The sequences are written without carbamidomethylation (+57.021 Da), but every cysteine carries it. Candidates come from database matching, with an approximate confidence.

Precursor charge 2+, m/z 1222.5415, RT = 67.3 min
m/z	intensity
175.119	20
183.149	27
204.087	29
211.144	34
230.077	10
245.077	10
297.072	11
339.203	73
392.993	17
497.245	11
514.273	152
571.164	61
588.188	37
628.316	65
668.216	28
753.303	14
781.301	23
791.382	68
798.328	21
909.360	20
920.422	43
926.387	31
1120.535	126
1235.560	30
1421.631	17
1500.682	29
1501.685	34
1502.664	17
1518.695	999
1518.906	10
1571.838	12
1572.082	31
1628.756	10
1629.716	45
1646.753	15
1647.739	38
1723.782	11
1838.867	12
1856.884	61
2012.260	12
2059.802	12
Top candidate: DEDNNPLQPWDSLEYNPQNR [99%]
Modified residues: none; Molecular formula: C104H150N30O39; Explained intensity: 91%; Backbone bonds with an ion: 12 of 19; From protein: Smp_204880 (G4M032); Residues: 21-40; Organism: Schistosoma mansoni; Precursor neutral mass: 2443.068 Da; Peptide ends: one end was not made by the enzyme
Explained peaks: {"175.12": "y1", "514.27": "y4", "628.32": "y5", "791.38": "y6", "920.42": "y7", "1120.54": "y9", "1235.56": "y10", "1421.63": "y11", "1518.70": "y12", "1646.75": "y13", "1856.88": "y15", "245.08": "b2", "588.19": "b5", "798.33": "b7", "926.39": "b8", "497.25": "y4-NH3", "1500.68": "y12-H2O", "1501.69": "y12-NH3", "1628.76": "y13-H2O", "1629.72": "y13-NH3", "1838.87": "y15-H2O", "571.16": "b5-NH3", "668.22": "b6-NH3", "781.30": "b7-NH3", "909.36": "b8-NH3", "183.15": "int PL-CO", "211.14": "int PL", "230.08": "int DN", "339.20": "int PLQ"}

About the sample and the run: This sample is of Schistosoma mansoni origin. Sample details: material: esophageal fragment; time: adult, 45 days after mouse infection. Proteins were proteolysed with trypsin.